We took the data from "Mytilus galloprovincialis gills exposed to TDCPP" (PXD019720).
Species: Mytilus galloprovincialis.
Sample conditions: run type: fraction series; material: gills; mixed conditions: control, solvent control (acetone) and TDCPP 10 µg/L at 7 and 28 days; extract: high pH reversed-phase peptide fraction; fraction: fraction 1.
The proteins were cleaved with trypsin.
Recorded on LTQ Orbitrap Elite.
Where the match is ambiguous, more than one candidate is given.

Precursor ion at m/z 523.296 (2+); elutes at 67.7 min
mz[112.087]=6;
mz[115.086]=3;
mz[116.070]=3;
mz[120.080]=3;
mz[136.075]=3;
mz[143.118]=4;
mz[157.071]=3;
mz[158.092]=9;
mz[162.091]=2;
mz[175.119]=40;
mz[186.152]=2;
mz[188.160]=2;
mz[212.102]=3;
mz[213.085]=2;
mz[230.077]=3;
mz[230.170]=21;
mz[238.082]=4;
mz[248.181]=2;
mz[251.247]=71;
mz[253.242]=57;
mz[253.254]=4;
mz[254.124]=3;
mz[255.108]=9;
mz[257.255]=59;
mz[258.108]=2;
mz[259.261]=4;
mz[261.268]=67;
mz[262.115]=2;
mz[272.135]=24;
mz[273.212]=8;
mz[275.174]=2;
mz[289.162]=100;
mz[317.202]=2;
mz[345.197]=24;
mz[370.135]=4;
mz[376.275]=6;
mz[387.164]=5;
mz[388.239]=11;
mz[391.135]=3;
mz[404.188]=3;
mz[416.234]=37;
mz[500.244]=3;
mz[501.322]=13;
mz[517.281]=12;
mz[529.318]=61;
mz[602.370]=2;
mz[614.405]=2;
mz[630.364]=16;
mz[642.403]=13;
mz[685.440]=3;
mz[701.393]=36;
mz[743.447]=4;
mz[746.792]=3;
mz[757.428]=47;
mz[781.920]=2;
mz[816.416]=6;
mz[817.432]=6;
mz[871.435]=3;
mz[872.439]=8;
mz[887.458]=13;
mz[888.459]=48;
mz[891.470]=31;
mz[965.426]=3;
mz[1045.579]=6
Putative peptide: (+229.16)-DALIDNR
Chance of being right: 99%
Mods: a TMT 6/10/11-plex tag on the N-terminus
Monoisotopic mass: 1044.5767 Da
Bonds covered: 6 of 6
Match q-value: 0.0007
Protein match: Spectrin alpha (MGAL_10B045158, A0A8B6D810)
Protein positions: 1495-1501
Organism: Mytilus galloprovincialis
Observed mass: 1044.577 Da
Residues the ladder does not order: none
What each peak is:
175.119 y(1)
289.162 y(2)
404.188 y(3)
701.393 y(6)
345.197 b(1)
416.234 b(2)
529.318 b(3)
642.403 b(4)
757.428 b(5)
158.092 y(1)-17
272.135 y(2)-17
387.164 y(3)-17
500.244 y(4)-17
317.202 a(1)
388.239 a(2)
501.322 a(3)
614.405 a(4)
1045.579 prec
230.077 DN internal
112.087 immonium R-17
230.170 tag ion